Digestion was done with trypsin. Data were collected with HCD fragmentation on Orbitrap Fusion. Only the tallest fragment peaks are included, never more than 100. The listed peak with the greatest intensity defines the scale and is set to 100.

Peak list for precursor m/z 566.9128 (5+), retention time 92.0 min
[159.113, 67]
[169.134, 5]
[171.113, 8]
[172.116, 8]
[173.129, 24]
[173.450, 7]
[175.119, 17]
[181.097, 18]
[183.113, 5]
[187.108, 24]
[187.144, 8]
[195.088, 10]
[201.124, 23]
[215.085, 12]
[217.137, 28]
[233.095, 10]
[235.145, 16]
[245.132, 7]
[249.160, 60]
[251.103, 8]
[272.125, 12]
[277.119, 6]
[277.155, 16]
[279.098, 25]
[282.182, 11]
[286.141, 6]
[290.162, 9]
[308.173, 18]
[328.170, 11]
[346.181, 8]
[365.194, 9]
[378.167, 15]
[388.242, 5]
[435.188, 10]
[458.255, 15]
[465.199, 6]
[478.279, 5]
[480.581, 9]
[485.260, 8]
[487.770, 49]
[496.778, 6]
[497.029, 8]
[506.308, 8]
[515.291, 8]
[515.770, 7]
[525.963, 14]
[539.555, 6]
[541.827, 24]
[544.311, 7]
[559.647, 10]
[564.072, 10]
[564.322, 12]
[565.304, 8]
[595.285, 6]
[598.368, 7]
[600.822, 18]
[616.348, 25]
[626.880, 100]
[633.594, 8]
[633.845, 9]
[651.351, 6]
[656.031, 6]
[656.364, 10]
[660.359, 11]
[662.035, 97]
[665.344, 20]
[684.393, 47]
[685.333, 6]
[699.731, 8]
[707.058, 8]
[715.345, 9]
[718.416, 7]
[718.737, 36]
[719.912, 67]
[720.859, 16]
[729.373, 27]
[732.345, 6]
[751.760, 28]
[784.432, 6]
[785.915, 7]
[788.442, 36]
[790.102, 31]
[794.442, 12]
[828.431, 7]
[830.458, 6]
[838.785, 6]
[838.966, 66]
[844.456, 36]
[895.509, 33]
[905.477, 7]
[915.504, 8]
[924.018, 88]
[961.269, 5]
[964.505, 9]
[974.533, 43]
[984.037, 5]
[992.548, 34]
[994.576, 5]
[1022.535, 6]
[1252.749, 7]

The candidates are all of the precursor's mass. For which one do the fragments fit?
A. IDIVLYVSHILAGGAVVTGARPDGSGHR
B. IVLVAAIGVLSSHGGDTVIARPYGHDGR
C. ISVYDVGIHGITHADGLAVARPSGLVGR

C

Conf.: 99%
Peak assignments: 159.113 internal-SV-CO, 171.113 internal-GI, 173.129 a2, 175.119 y1, 183.113 b2-H2O, 187.108 internal-SV, 195.088 internal-HG, 201.124 b2, 251.103 internal-YD-CO, 272.125 internal-DVG, 279.098 internal-YD, 282.182 b3-H2O, 286.141 internal-DGL, 308.173 internal-GIH, 365.194 internal-GIHG, 378.167 internal-VYD, 435.188 internal-YDVG, 465.199 internal-SVYD, 506.308 y10++, 525.963 y16+++, 541.827 y11++, 559.647 y17+++, 598.368 y12++, 616.348 y19+++, 626.880 y13++, 662.035 y20+++, 684.393 y14++, 699.731 y21+++, 718.737 y22+++, 719.912 y15++, 751.760 y23+++, 788.442 y16++, 790.102 y24+++, 830.458 y17-NH3++, 838.966 y17++, 844.456 y25+++, 895.509 y18++, 915.504 y19-NH3++, 924.018 y19++, 984.037 y20-NH3++, 992.548 y20++, 994.576 y10-NH3, 1252.749 y13